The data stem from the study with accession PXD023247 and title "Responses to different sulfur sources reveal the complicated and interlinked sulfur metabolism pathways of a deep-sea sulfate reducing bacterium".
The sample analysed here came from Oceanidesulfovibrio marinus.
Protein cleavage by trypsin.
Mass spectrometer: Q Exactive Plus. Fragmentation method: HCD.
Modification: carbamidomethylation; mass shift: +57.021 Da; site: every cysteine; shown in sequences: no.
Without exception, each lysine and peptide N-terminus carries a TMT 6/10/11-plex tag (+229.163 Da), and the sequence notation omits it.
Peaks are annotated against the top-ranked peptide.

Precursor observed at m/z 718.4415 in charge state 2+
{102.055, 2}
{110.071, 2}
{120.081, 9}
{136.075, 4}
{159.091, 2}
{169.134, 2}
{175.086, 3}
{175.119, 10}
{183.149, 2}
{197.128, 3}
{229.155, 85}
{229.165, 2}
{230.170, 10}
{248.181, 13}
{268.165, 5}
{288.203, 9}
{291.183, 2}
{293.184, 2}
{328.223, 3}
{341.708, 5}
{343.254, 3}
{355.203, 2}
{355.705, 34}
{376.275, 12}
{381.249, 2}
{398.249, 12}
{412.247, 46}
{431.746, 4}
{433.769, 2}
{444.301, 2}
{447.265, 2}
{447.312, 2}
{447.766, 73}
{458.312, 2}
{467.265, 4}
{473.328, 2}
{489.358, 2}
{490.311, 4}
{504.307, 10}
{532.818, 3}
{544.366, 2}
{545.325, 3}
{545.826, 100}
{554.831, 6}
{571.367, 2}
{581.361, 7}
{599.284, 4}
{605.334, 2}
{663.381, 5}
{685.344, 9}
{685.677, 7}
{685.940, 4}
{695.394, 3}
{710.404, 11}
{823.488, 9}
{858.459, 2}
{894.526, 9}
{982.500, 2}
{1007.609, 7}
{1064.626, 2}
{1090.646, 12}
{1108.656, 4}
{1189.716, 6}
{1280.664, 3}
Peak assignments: 229.155 -> y2 +PL | 328.223 -> y3 +V | 343.254 -> b1 +L | 444.301 -> b2 +T | 581.361 -> b3 +H | 710.404 -> b4 +E | 823.488 -> b5 +I | 412.247 -> b5 2+ | 894.526 -> b6 +A | 447.766 -> b6 2+ | 1007.609 -> b7 +L | 504.307 -> b7 2+ | 1108.656 -> b8 +T | 554.831 -> b8 2+ | 1090.646 -> b8-H2O | 545.826 -> b8-H2O 2+ | 1189.716 -> b9-H2O | 169.134 -> int(VP-CO) | 197.128 -> int(VP) | 102.055 -> E immonium | 110.071 -> H immonium | 230.170 -> tag ion
Ranking:
#1 LTHEIALTVPL - 0.99
Formula: C64[13C]4H115N14[15N]O18 | Mass error: +2.5 ppm | Matched intensity: 67% | Bond coverage: 9 of 10 | Species: Oceanidesulfovibrio marinus | Specificity: one end was not made by the enzyme | Order not shown by the fragments: P10-L11